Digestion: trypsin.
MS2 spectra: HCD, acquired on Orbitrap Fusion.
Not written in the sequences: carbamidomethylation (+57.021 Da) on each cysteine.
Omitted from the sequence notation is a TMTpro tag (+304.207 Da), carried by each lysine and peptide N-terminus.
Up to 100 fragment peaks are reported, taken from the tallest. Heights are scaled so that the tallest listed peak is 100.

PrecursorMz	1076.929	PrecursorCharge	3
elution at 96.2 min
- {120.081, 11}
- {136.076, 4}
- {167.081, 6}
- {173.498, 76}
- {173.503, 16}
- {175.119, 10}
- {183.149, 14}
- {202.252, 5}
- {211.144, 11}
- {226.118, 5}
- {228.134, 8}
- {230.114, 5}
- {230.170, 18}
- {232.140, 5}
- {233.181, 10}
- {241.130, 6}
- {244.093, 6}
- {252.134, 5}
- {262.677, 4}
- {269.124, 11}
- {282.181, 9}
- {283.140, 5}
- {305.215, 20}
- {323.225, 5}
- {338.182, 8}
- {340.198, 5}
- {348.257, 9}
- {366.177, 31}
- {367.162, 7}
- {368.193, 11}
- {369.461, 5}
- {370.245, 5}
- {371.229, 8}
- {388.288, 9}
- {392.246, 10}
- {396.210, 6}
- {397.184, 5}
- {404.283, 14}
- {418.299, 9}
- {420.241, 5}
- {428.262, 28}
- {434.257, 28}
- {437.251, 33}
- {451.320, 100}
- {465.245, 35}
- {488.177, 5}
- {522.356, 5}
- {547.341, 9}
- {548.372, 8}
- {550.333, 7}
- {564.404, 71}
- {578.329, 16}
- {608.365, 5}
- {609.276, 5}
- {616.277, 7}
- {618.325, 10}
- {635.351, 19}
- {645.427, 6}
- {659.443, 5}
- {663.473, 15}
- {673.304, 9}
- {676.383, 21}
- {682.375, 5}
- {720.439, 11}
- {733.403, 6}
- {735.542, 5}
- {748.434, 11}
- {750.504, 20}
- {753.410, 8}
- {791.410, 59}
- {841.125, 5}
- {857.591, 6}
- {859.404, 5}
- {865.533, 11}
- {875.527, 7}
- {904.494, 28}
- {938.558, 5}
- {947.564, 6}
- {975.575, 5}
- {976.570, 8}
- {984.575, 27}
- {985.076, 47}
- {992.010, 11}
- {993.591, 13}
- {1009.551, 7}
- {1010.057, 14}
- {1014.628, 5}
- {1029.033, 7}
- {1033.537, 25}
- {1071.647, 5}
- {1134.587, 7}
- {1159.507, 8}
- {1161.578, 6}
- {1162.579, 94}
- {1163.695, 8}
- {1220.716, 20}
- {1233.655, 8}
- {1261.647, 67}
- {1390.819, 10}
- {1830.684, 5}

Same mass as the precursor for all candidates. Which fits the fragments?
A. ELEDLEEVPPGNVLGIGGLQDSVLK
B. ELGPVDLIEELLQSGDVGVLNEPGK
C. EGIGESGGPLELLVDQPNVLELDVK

A, which is ELEDLEEVPPGNVLGIGGLQDSVLK. Matches among the b and y ions: 18 for A, 3 for B and 2 for C.

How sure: 99%
Peak assignments: 451.320 [y(1)] | 564.404 [y(2)] | 663.473 [y(3)] | 750.504 [y(4)] | 865.533 [y(5)] | 993.591 [y(6)] | 1163.695 [y(8)] | 1220.716 [y(9)] | 1390.819 [y(11)] | 984.575 [y(17)^2+] | 434.257 [b(1)] | 547.341 [b(2)] | 676.383 [b(3)] | 791.410 [b(4)] | 904.494 [b(5)] | 1033.537 [b(6)] | 1162.579 [b(7)] | 1261.647 [b(8)] | 975.575 [y(6)-H2O] | 976.570 [y(6)-NH3] | 1134.587 [a(7)] | 1233.655 [a(8)] | 228.134 [internal GIG] | 244.093 [internal QD] | 252.134 [internal PPG] | 269.124 [internal PGN] | 366.177 [internal PPGN] | 368.193 [internal PGNV] | 465.245 [internal PPGNV] | 578.329 [internal PPGNVL] | 305.215 [intact tag] | 985.076 [y(17)^2+ isotope]